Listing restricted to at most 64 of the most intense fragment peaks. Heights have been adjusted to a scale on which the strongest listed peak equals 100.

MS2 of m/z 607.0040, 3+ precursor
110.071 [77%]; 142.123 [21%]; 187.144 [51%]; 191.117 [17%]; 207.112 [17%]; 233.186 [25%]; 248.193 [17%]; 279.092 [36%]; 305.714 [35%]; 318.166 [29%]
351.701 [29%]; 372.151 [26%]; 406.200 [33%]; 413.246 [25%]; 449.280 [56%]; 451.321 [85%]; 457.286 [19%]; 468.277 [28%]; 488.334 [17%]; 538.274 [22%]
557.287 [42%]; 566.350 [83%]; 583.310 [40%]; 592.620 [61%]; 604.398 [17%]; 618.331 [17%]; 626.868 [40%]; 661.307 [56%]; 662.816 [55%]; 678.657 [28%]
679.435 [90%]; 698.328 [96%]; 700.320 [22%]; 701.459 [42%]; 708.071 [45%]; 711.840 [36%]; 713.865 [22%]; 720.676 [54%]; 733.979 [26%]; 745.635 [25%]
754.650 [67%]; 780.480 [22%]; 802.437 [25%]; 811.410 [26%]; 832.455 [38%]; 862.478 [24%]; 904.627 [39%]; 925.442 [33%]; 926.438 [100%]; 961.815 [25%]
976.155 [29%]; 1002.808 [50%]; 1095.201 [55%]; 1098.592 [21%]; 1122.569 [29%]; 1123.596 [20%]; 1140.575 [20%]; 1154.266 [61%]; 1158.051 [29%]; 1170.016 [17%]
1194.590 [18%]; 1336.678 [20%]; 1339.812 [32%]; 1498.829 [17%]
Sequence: [TMTpro]-YN[Deamidated]DIDLTIDK[TMTpro]
Match confidence: very strong, 99%
Monoisotopic mass: 1817.9908 Da
Precursor mass error: -0.3 ppm
Explained intensity: 26%
Species: Homo sapiens
Observed mass: 1817.990 Da
Marked peaks:
ion	m/z
b5	926.44
b3	698.33
y3	679.44
y1	451.32
y2	566.35
b2	583.31
b7-H2O	1122.57
b1	468.28
b4	811.41
y4	780.48
b7	1140.58

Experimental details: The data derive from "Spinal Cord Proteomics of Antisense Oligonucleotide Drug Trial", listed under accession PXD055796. Origin (species): Homo sapiens. Conditions of this sample: run type: fraction series; material: spinal cord tissue; extract: high-pH reversed-phase peptide fraction; fraction: 62. Protein digestion was performed with trypsin. The measurements used Orbitrap Astral as the mass spectrometer and HCD for fragmentation.